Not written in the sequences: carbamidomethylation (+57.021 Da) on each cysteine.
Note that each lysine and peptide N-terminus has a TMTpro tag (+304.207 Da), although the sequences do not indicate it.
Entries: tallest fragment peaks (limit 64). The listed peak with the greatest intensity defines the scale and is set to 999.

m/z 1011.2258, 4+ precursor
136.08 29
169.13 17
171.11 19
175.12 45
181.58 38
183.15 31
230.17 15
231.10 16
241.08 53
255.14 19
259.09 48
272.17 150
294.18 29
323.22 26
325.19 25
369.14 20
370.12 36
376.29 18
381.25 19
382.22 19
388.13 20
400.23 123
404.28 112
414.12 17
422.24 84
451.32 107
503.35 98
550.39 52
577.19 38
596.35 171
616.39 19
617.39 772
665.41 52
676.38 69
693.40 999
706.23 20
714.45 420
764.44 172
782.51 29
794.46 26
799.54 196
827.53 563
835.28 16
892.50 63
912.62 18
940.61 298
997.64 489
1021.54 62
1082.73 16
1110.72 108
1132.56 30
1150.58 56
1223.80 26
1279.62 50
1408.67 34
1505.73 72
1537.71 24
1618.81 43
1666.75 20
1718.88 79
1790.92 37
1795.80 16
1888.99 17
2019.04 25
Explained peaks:
imm Y: 136.08
int. IG: 171.11
y1: 175.12
int. EE-CO: 231.10
int. EE-H2O: 241.08
y2-NH3: 255.14
int. EE: 259.09
y2: 272.17
int. PPV: 294.18
int. NPL: 325.19
int. EEE-H2O: 370.12
a1: 376.29
int. PLIG: 381.25
y3-H2O: 382.22
int. EEE: 388.13
y3: 400.23
b1: 404.28
int. PPVQ: 422.24
b2: 503.35
y5: 596.35
b3: 617.39
y6-NH3: 676.38
y6: 693.40
b4: 714.45
y7: 764.44
a5: 799.54
b5: 827.53
y8: 892.50
a6: 912.62
b6: 940.61
b7: 997.64
y9: 1021.54
a8: 1082.73
b8: 1110.72
y10: 1150.58
b9: 1223.80
y11: 1279.62
y12: 1408.67
y13: 1537.71
y14: 1666.75
y15: 1795.80
Call: VVNPLIGLLGEYGGDS[+79.9663]DYEEEEEEEQAPPVQPR
Confidence: low, 60%
Next best: VVNPLIGLLGEY[+79.9663]GGDSDYEEEEEEEQAPPVQPR (very low, 25%); VVNPLIGLLGEYGGDSDY[+79.9663]EEEEEEEQAPPVQPR (very low, 15%)
The doubt is over which residue is modified.
Taxon: Mus musculus

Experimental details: Origin (species): Mus musculus. The sample: material: chondrocytes; extract: phosphopeptide enriched (Fe-NTA); fraction: 04. The protease here was trypsin. Data acquired on Orbitrap Fusion Lumos.